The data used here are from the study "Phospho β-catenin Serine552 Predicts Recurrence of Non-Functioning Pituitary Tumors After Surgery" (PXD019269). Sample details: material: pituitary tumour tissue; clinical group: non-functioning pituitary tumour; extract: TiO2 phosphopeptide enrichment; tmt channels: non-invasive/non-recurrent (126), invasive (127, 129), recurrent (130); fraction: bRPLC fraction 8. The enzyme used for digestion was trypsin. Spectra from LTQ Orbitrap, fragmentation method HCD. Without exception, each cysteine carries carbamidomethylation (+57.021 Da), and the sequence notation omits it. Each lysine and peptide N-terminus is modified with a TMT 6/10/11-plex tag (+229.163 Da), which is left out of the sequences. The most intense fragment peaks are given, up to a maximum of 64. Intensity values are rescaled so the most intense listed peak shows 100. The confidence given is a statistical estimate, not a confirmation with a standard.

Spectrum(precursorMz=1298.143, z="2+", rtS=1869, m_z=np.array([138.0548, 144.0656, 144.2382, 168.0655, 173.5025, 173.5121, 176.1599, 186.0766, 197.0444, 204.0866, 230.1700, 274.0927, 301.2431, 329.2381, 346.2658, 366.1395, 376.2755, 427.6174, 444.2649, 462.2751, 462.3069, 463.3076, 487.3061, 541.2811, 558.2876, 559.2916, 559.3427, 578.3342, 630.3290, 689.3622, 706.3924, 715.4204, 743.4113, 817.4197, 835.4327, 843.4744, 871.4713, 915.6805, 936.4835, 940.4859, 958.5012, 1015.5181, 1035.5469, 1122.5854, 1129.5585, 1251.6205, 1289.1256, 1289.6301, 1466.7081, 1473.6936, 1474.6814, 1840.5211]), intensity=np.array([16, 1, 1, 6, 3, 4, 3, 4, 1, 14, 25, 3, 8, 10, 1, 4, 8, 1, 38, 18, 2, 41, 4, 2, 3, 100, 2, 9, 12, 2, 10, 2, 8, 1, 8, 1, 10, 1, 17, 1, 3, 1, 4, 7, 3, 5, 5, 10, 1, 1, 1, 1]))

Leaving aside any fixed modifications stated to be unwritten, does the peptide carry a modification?
Yes, it is modified: deamidation on N3.

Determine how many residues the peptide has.
A total of 20 residues.

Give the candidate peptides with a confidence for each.
1. VDN[Deamidated]ALQSGNSQESVTEQDSK (99%)

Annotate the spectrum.
559.2916 [b3] | 463.3076 [y2] | 444.2649 [b2] | 230.1700 [whole tag] | 936.4835 [y6] | 630.3290 [b4] | 329.2381 [b1] | 706.3924 [y4] | 871.4713 [b6] | 1289.6301 [parent-NH3^2] | 578.3342 [y3] | 376.2755 [y1] | 301.2431 [a1] | 743.4113 [b5] | 835.4327 [y5] | 1122.5854 [y8] | 1251.6205 [y9] | 1289.1256 [parent-H2O^2] | 1035.5469 [y7] | 1129.5585 [b9] | 958.5012 [b7] | 541.2811 [b3-H2O] | 715.4204 [a5] | 689.3622 [y4-NH3] | 843.4744 [a6] | 1466.7081 [y11] | 940.4859 [b7-H2O] | 1015.5181 [b8] | 817.4197 [y5-H2O] | 1473.6936 [b12]